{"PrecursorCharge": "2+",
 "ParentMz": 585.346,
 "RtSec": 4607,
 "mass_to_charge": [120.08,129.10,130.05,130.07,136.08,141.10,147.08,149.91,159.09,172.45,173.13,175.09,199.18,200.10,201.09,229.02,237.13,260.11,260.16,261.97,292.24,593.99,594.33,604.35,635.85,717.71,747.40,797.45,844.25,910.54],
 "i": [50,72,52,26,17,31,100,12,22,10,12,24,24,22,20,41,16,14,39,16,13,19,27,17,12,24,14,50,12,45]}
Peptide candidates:
  KIQNLEALLQ, high
PTMs: none; Calculated monoisotopic mass: 1168.6816 Da; Intensity explained: 34%; Backbone bonds with an ion: 3 of 9; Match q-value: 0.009; Protein: Early endosome antigen 1 (EEA1, Q15075); Location: 524-533; Species: Homo sapiens; Measured neutral mass: 1168.677 Da; Order not shown by the fragments: K1-A7
Peak labels: 147.08 is y1+, 260.16 is y2+, 797.45 is b7+, 910.54 is b8+, 130.05 is y1-NH3+

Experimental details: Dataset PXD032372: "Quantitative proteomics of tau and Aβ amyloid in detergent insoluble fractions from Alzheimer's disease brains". The sample comes from Homo sapiens. Sample details: material: frontal cortex; clinical group: Alzheimer's disease. The enzyme used for digestion was Lys-N. Which instrument and fragmentation? Orbitrap Eclipse and HCD.